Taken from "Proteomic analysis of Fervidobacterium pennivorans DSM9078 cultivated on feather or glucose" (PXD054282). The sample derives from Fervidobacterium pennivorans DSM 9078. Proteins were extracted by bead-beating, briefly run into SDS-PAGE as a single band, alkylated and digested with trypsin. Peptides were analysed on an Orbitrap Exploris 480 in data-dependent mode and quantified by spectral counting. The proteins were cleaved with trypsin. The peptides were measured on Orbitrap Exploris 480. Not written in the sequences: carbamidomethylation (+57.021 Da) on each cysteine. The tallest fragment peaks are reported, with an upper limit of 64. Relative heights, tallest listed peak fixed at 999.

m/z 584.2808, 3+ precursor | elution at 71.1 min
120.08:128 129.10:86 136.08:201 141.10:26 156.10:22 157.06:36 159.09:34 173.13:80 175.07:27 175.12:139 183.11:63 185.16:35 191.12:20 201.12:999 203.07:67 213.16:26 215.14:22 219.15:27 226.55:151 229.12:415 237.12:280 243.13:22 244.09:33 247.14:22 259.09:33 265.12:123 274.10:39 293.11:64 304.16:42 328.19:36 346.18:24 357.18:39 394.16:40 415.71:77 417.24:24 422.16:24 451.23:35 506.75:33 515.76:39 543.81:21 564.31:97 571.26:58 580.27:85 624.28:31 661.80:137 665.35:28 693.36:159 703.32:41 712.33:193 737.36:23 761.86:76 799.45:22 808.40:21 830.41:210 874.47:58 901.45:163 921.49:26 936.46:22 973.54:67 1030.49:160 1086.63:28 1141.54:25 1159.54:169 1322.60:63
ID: DLVTYEEAHEFIER - 0.99
Modified residues: none; Chemical formula: C78H115N19O27; Calculated monoisotopic mass: 1749.8210 Da; Error: -0.2 ppm; Bonds covered: 12 of 13; Protein: Hydrogenase, Fe-only (Ferpe_0862, H9UBT3); Protein's organism: Fervidobacterium pennivorans; Neutral mass: 1749.821 Da; Cleavage: one end was not made by the enzyme; Residues whose order the peaks leave open: D1-L2
Peak assignments: {"y1 +R": 175.12, "y2 +E": 304.16, "y3 +I": 417.24, "y4 +F": 564.31, "y5 +E": 693.36, "y6 +H": 830.41, "y6^2": 415.71, "y7 +A": 901.45, "y7^2": 451.23, "y8 +E": 1030.49, "y8^2": 515.76, "y9 +E": 1159.54, "y9^2": 580.27, "y10 +Y": 1322.60, "y10^2": 661.80, "y11^2 +T": 712.33, "y12^2 +V": 761.86, "b2 +DL": 229.12, "b3 +V": 328.19, "y8-18^2": 506.75, "y9-18^2": 571.26, "b6-18": 703.32, "a2": 201.12, "internal-LV-28": 185.16, "internal-LV": 213.16, "internal-IE-28": 215.14, "internal-TY-28": 237.12, "internal-IE": 243.13, "internal-EE": 259.09, "internal-TY": 265.12, "internal-YE": 293.11, "internal-TYE": 394.16, "internal-YEE": 422.16, "Imm-F": 120.08, "Imm-Y": 136.08}